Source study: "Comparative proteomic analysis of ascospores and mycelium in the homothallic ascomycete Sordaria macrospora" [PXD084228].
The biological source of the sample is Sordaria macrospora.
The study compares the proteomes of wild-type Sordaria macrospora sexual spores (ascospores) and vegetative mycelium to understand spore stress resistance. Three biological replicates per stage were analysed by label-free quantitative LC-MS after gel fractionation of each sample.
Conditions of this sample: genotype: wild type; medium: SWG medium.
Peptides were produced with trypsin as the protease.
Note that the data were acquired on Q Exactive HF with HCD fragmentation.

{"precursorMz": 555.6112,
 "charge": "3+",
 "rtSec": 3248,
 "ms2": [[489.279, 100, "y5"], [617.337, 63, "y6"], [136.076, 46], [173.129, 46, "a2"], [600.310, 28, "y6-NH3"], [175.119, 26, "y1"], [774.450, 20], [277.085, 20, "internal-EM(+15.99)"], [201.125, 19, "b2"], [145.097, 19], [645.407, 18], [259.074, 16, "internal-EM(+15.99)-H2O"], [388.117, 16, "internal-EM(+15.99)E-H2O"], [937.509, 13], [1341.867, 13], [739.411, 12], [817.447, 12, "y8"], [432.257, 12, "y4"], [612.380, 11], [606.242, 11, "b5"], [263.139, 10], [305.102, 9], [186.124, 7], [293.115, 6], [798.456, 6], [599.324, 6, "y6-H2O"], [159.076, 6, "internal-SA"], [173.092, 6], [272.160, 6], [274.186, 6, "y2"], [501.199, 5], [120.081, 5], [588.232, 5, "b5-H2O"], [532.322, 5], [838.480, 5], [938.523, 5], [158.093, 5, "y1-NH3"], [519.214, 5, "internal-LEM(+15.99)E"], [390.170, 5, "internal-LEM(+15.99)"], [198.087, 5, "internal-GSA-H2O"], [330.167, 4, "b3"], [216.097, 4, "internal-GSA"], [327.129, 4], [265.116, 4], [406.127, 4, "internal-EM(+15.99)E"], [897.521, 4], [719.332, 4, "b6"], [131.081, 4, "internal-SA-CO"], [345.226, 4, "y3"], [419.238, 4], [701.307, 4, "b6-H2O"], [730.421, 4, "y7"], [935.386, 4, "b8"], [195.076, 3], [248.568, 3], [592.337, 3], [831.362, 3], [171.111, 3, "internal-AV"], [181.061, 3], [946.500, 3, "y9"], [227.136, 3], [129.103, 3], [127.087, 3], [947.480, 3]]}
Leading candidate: SLEM(+15.99)ELESLQGSAVR, probability 0.99
Modified residues: oxidation on M4
Molecular formula: C68H117N19O27S
Theoretical neutral mass: 1663.8087 Da
Precursor mass error: +1.8 ppm
Backbone bonds with an ion: 12 of 14
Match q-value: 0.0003
Taxon: Sordaria macrospora
Order taken from the database: S1-L2, M4-E5